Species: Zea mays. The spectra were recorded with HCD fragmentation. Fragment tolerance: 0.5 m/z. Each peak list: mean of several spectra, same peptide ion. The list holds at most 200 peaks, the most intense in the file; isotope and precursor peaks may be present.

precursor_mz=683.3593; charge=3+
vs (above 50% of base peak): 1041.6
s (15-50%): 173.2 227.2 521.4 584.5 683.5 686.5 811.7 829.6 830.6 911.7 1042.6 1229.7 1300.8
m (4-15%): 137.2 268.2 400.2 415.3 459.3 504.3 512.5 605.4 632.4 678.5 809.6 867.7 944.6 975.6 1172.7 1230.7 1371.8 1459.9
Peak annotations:
y5+: 605.4
y7+: 829.6
y7++: 415.3
y8+: 944.6
y9+: 1041.6
y9++: 521.4
y10+: 1172.7
y11+: 1229.7
y12+: 1300.8
y13+: 1371.8
y13++: 686.5
y15++: 811.7
y17++: 911.7
b2+: 227.2
b10++: 504.3
y9-H2O++: 512.5
y7+ isotope: 830.6
y9+ isotope: 1042.6
y11+ isotope: 1230.7
Assignment: LISLYSAAGMPDHSLAVFR (prob. 99%)
Modifications: none
Formula: C93H146N24O26S
Explained intensity: 76%
Bonds covered: 10 of 18